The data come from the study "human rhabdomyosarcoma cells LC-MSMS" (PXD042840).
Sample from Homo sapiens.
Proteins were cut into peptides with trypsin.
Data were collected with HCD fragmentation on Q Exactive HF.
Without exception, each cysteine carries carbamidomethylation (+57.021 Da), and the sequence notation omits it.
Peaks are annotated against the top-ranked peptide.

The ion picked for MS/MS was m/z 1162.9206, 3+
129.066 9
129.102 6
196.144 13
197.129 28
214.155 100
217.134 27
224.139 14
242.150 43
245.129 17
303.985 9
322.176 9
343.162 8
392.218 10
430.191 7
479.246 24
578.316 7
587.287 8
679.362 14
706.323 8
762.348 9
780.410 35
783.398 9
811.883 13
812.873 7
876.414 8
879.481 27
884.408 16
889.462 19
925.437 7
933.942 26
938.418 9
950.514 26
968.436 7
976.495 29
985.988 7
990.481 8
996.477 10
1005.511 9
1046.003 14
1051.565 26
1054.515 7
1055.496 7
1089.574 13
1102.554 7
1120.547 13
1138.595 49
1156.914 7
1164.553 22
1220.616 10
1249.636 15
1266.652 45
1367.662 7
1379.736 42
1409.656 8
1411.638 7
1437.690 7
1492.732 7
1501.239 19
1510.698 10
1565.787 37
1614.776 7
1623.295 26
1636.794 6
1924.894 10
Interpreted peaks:
129.102,y1-H2O
214.155,a2
217.134,internal PF-CO
224.139,b2-H2O
242.150,b2
245.129,internal PF
322.176,b3-NH3
343.162,internal ENV
392.218,y4
430.191,internal VSEN
479.246,y5
578.316,y6
679.362,y7
780.410,y8
879.481,y9
950.514,y10
1046.003,b20-NH3++
1051.565,y11
1054.515,b20++
1138.595,y12
1156.914,precursor-H2O+++
1249.636,y13-NH3
1266.652,y13
1379.736,y14
1492.732,y30-NH3++
1501.239,y30++
1565.787,y31-H2O++
1614.776,y32-NH3++
1623.295,y32++
Top hit: QIPFPSGTPLHAN[Deamidated]SMVSENVIQSTAVTTVSSGTK, tentative or QIPFPSGTPLHANSMVSEN[Deamidated]VIQSTAVTTVSSGTK, speculative
Same sequence; the site is what is uncertain.